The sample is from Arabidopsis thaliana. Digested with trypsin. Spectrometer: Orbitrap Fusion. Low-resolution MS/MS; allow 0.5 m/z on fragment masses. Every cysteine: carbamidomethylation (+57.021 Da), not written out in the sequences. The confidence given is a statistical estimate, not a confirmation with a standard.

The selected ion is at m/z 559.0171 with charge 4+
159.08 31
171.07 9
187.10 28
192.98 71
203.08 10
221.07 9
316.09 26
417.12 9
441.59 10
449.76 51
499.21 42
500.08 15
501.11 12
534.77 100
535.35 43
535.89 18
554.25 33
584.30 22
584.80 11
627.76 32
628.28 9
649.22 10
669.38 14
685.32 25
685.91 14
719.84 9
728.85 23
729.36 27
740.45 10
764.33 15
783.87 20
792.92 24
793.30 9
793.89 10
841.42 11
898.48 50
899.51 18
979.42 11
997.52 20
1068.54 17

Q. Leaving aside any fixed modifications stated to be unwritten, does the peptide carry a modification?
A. Modifications to report: none.

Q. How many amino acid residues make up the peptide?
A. The peptide is 22 residues long.

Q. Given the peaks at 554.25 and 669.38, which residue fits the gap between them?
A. A gap of 115.13 fits aspartate (D), residue mass 115.03.

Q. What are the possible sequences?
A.
- GYGEELGASDSVAVGTADHNRK [firm]

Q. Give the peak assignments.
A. 192.98 -> a2+; 203.08 -> b2-H2O+; 221.07 -> b2+; 417.12 -> y3+; 449.76 -> y8++; 499.21 -> y9++; 534.77 -> y10++; 554.25 -> y4+; 584.30 -> y11++; 627.76 -> y12++; 649.22 -> b6+; 669.38 -> y5+; 685.32 -> y13++; 719.84 -> y14-H2O++; 728.85 -> y14++; 740.45 -> y6+; 764.33 -> y15++; 783.87 -> y16-H2O++; 792.92 -> y16++; 841.42 -> y7+; 898.48 -> y8+; 899.51 -> y8+ 13C; 979.42 -> b10+; 997.52 -> y9+; 1068.54 -> y10+

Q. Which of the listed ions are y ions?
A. y3, y4, y5, y6, y7, y8, y9, y10, y11, y12, y13, y14, y15 and y16.

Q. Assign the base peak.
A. You are looking at y10++ at m/z 534.77, which corresponds to the last 10 residues (AVGTADHNRK), charge 2+.

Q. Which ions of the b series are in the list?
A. b2, b6 and b10.

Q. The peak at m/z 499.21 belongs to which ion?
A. m/z 499.21 is y9++: the last 9 residues (VGTADHNRK), charge 2+.